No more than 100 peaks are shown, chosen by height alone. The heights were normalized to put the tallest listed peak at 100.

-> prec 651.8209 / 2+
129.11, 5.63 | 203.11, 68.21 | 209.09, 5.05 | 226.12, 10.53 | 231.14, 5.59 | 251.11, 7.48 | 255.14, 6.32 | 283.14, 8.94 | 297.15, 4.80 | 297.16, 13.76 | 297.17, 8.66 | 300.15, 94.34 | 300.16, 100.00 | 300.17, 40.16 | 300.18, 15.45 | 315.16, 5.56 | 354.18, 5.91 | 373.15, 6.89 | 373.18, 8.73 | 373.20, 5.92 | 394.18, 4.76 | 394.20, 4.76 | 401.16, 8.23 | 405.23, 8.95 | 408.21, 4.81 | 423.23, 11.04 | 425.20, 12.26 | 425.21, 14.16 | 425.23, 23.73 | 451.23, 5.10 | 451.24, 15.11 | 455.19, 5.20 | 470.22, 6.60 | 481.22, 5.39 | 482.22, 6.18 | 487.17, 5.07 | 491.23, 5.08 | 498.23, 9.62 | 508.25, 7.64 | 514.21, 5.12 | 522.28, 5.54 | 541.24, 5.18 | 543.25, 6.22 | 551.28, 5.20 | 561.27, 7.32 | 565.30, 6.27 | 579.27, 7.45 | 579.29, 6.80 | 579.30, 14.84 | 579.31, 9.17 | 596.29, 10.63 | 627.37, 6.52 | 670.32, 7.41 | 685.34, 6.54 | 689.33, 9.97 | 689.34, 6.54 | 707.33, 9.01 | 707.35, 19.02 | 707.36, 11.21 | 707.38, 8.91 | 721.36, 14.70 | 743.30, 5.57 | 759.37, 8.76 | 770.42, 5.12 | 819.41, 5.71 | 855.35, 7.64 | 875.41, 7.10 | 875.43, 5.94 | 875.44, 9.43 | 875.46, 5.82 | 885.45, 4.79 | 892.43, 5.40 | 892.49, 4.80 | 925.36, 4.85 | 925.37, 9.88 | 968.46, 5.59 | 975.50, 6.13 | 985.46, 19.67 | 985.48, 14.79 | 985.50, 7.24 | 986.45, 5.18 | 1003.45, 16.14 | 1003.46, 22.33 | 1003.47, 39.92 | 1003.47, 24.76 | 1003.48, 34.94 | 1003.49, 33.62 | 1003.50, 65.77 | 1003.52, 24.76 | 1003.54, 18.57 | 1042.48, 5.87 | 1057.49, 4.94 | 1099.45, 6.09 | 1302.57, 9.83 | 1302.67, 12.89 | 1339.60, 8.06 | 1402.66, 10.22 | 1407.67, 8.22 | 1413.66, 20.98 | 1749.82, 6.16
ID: GPGAPAGAQPAQPPS
P(correct): 99%
Error: -7.0 ppm
Explained intensity: 33%
Backbone bonds with an ion: 8 of 14
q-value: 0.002
From protein: Mothers against decapentaplegic homolog 7 (SMAD7, O15105)
Protein positions: 137-151
Species: Homo sapiens
Precursor neutral mass: 1301.627 Da
Residues whose order the peaks leave open: G1-A4, P5-A6, P10-A11, P14-S15
Fragment ions: 300.15 = y3; 203.11 = y2; 1003.48 = y11-NH3; 1003.49 = b12; 707.35 = b9; 985.48 = b12-H2O; 425.21 = internal QPAQ; 297.16 = internal AQP; 423.23 = a6; 596.29 = y6; 226.12 = internal PGA; 689.33 = b9-H2O; 875.44 = b11; 707.33 = y7-NH3; 283.14 = b4; 508.25 = b7; 579.27 = y6-NH3; 561.27 = b8-H2O; 579.29 = b8; 255.14 = a4; 482.22 = y5-NH3; 975.50 = a12; 354.18 = internal GAQP; 551.28 = a8; 451.23 = b6

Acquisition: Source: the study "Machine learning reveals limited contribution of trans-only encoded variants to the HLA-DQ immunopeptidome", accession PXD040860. Sample source (organism): Homo sapiens. Conditions of this sample: run type: fraction series; strain: IHW09090; material: HLA-homozygous B lymphoblastoid cells; medium: RPMI with 15% fetal bovine serum and sodium pyruvate; extract: HLA-DQ-bound peptides (SPVL3 antibody affinity eluate); fraction: RP-HPLC fraction 15. The spectra come from peptides that were not subjected to protease digestion. The mass spectrometer used for acquisition was TripleTOF 5600.